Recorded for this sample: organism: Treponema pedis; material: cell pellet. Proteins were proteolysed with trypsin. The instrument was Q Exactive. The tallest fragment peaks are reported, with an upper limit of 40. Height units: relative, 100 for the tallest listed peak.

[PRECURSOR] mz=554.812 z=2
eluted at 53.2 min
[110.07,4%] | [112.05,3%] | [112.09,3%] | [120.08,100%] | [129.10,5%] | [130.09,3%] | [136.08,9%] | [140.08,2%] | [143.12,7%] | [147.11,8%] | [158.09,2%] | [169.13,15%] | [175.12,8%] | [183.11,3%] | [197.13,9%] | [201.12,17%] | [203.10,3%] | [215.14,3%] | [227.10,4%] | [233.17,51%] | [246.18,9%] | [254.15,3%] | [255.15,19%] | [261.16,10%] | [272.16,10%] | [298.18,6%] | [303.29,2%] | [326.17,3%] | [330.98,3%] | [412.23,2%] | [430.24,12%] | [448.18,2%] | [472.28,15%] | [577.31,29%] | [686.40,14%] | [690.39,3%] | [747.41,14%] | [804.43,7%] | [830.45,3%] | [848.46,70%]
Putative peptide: FITGLFGTPR
Conf.: very strong
Other candidates: none in contention
Monoisotopic mass: 1107.6077 Da
Intensity explained: 71%
Backbone bonds with an ion: 6 of 9
Source protein: V-type ATPase 116 kDa subunit (TPE_1523, S6A038)
Neutral mass: 1107.609 Da
Order not fixed by the main ion series: F1-I2, G7-P9
Fragment ions:
[110.07,4%] <?> | [112.05,3%] <?> | [112.09,3%] <imm. R-NH3> | [120.08,100%] <imm. F> | [129.10,5%] <?> | [130.09,3%] <?> | [136.08,9%] <?> | [140.08,2%] <?> | [143.12,7%] <?> | [147.11,8%] <?> | [158.09,2%] <y1-NH3> | [169.13,15%] <?> | [175.12,8%] <y1> | [183.11,3%] <?> | [197.13,9%] <internal IT-H2O> | [201.12,17%] <?> | [203.10,3%] <?> | [215.14,3%] <internal IT> | [227.10,4%] <?> | [233.17,51%] <a2> | [246.18,9%] <?> | [254.15,3%] <?> | [255.15,19%] <y2-NH3> | [261.16,10%] <b2> | [272.16,10%] <?> | [298.18,6%] <?> | [303.29,2%] <?> | [326.17,3%] <?> | [330.98,3%] <?> | [412.23,2%] <y4-H2O> | [430.24,12%] <y4> | [448.18,2%] <?> | [472.28,15%] <y9-H2O²⁺> | [577.31,29%] <y5> | [686.40,14%] <?> | [690.39,3%] <y6> | [747.41,14%] <y7> | [804.43,7%] <?> | [830.45,3%] <y8-H2O> | [848.46,70%] <y8>